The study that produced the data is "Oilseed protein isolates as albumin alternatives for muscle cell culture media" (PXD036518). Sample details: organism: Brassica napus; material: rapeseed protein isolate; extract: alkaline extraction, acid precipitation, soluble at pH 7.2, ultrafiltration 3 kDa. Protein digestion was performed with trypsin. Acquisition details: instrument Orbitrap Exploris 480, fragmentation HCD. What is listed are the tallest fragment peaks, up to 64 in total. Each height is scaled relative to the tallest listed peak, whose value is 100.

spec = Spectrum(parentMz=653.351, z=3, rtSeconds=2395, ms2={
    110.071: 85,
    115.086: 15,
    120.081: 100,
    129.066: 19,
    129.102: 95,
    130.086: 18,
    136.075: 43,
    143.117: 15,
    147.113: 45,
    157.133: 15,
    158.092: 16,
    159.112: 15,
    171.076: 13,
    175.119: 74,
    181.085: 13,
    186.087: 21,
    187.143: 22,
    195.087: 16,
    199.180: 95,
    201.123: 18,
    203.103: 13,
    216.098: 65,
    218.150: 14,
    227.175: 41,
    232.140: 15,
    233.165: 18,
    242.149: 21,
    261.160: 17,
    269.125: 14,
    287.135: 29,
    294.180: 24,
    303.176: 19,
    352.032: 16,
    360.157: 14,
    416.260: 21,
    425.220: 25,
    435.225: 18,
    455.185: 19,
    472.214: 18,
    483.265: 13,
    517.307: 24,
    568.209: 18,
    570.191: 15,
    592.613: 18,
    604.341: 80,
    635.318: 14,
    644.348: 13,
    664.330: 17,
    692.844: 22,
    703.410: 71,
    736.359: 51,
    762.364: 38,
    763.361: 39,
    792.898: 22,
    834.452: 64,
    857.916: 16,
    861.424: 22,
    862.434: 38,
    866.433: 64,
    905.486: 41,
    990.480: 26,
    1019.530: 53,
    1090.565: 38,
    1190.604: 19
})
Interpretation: LLFLSGHGTSEENALNKK
Conf.: 0.90
Molecular formula: C86H140N24O28 | Explained intensity: 34% | Protein's organism: Brassica napus | Neutral mass: 1957.031 Da | Stretches of unproven order: G8-K17
Ions assigned:
110.071  immonium H
120.081  immonium F
129.102  y1-H2O
130.086  y1-NH3
147.113  y1
199.180  a2
227.175  b2
664.330  y12 2+
692.844  y13 2+
736.359  y14 2+
792.898  y15 2+
857.916  y16-NH3 2+
866.433  y16 2+
1190.604  y11
Likely co-fragmented peptide: TNANAMVSTLAGR, 2+, precursor 653.33. Ions: y1 175.119, b2 216.098, y2 232.140, b3 287.135, y3 303.176, y4 416.260, b5 472.214, y5 517.307, y6 604.341, y7 703.410, y8 834.452, y9 905.486, y10 1019.530, y11 1090.565